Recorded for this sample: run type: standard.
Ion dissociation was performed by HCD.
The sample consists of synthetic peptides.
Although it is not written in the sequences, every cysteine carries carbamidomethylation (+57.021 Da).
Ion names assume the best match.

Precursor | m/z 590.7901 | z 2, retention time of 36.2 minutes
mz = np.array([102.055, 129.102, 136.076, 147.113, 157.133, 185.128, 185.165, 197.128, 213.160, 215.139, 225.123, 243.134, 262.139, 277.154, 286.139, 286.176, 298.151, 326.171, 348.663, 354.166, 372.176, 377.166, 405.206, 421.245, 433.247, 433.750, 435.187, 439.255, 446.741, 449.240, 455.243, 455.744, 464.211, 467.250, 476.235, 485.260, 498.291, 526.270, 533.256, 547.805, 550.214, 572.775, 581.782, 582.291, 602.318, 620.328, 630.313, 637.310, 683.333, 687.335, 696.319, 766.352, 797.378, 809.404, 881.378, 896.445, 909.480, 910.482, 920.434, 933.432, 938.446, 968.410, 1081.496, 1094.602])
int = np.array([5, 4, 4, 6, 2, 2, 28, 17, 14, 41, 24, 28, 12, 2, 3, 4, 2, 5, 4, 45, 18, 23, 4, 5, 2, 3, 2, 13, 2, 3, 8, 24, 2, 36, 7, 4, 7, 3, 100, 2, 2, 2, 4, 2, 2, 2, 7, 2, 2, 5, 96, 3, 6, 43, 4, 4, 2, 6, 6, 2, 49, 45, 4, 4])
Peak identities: 533.256: y5, 696.319: y6, 938.446: y8, 354.166: b3-18, 809.404: y7, 215.139: a2, 467.250: b4-18, 243.134: b2, 225.123: b2-18, 377.166: y3, 372.176: b3, 262.139: y2, 476.235: y4, 630.313: b5-18, 920.434: y8-18, 147.113: y1, 102.055: a1, 687.335: b6-18, 581.782: parent-18^2, 405.206: y7^2, 136.076: Y immonium, 485.260: b4, 129.102: y1-18, 348.663: y6^2, 526.270: y9^2, 433.247: internal LYGV, 277.154: internal LY, 435.187: internal YGVD
Potential peptides:
1. ELELYGVDDK | 0.99
PTMs: none
Elemental formula: C52H81N11O20
Calculated mass: 1179.5659 Da
Explained intensity: 71%
Cleavages seen: 9 of 9
Observed mass: 1179.566 Da